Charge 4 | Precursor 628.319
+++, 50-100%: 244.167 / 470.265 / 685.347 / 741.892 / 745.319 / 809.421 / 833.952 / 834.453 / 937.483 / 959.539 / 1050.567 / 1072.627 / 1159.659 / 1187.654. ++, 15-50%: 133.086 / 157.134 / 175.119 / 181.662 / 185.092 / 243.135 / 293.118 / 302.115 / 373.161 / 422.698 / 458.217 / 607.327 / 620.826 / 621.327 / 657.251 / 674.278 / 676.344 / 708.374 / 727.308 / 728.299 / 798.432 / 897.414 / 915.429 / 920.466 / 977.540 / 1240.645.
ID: SQGNESAAVALLEW[Trp->Kynurenin]LQTTHPEPK
Match probability: 90%
Mods: oxidation to kynurenine on W14
Molecular formula: C109H172N30O38
Monoisotopic mass: 2509.2449 Da
Backbone bonds with an ion: 14 of 22
Species: Mycobacterium tuberculosis
Measured neutral mass: 2509.247 Da
Order taken from the database: S1-A7, P20-E21, P22-K23
Peak assignments: 243.135 -> int LE, 244.167 -> y(2), 470.265 -> y(4), 607.327 -> y(5), 620.826 -> y(10)(2+), 621.327 -> y(10)(2+) isotope, 657.251 -> b(7)-NH3, 674.278 -> b(7), 676.344 -> y(11)-H2O(2+), 685.347 -> y(11)(2+), 708.374 -> y(6), 727.308 -> b(8)-H2O, 728.299 -> b(8)-NH3, 741.892 -> y(12)(2+), 745.319 -> b(8), 798.432 -> y(13)(2+), 809.421 -> y(7), 833.952 -> y(14)(2+), 834.453 -> y(14)(2+) isotope, 897.414 -> b(10)-H2O, 915.429 -> b(10), 937.483 -> y(8), 1050.567 -> y(9), 1240.645 -> y(10)

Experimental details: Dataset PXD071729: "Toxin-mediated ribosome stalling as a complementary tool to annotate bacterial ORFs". Organism of origin: Mycobacterium tuberculosis H37Rv. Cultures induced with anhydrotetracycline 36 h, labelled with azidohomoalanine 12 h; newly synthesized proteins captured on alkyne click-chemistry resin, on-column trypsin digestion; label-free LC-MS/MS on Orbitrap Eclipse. Digestion: trypsin. Note that the instrument was Orbitrap Eclipse.